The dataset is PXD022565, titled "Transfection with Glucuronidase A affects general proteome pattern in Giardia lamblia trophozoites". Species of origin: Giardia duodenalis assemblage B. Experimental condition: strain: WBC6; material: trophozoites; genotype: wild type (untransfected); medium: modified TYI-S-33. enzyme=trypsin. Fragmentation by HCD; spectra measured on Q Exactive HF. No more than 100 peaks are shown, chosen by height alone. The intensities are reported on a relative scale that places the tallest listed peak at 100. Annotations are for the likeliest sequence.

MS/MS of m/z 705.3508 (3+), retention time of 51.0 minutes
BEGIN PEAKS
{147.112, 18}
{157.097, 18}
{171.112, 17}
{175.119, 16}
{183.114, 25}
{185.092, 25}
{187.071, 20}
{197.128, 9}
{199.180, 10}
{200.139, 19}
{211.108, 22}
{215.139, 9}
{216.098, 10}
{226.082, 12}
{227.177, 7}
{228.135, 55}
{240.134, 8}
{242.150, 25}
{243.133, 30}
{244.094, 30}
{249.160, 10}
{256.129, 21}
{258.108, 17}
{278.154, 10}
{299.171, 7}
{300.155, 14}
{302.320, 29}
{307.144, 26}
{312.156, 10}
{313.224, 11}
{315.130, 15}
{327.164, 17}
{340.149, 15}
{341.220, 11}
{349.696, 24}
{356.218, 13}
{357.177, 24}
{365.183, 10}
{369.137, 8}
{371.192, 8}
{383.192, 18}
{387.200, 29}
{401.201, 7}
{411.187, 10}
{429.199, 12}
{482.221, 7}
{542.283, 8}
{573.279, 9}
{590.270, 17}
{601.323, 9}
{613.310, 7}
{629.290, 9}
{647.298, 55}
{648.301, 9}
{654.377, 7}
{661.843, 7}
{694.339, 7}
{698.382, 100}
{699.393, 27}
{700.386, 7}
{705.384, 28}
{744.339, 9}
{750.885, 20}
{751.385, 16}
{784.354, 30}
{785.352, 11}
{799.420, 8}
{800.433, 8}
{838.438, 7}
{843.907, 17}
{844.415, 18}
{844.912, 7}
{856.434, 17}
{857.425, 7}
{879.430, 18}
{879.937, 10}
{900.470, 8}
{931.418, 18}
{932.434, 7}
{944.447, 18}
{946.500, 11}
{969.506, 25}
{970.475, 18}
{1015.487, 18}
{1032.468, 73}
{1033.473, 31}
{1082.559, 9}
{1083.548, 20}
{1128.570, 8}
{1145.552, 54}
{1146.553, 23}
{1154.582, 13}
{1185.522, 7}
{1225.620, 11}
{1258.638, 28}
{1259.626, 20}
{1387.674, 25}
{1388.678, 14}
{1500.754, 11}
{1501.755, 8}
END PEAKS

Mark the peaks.
y1 +K (147.112); y2 +C[+57.0215] (307.144); y4 +PW (590.270); y5 +G (647.298); y6 +H (784.354); y7 +F (931.418); y8 +T (1032.468); y9 +I (1145.552); y9++ (573.279); y10 +L (1258.638); y11 +E (1387.674); y11++ (694.339); y12 +L (1500.754); y12++ (750.885); y14++ +GE (843.907); y15++ +A (879.430); b2 +IN (228.135); b3 +E (357.177); b9 (969.506); b10 +I (1082.559); b2-NH3 (211.108); b3-NH3 (340.149); b4-NH3 (411.187); a2 (200.139); internal-EAG (258.108); internal-GEL (300.155); internal-NEA (315.130); internal-LEL (356.218); internal-AGEL (371.192); internal-GELE (429.199); y5 isotope (648.301); y12++ isotope (751.385); y6 isotope (785.352); y14++ isotope (844.415); y14++ 2nd isotope (844.912); y15++ isotope (879.937); y8 isotope (1033.473); y9 isotope (1146.553); y11 isotope (1388.678); y12 isotope (1501.755)

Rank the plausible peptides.
#1 INEAGELELITFHGPWC[+57.0215]K, 0.99

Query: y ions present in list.
y1, y2, y4, y5, y6, y7, y8, y9, y10, y11, y12, y14 and y15.

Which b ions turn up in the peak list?
b2, b3, b9 and b10.

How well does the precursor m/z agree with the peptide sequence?
theoretical_mz=705.3507; error=+0.1 ppm.

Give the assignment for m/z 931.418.
Identity of m/z 931.418: y7 - the last 7 residues (FHGPWCK), charge 1+.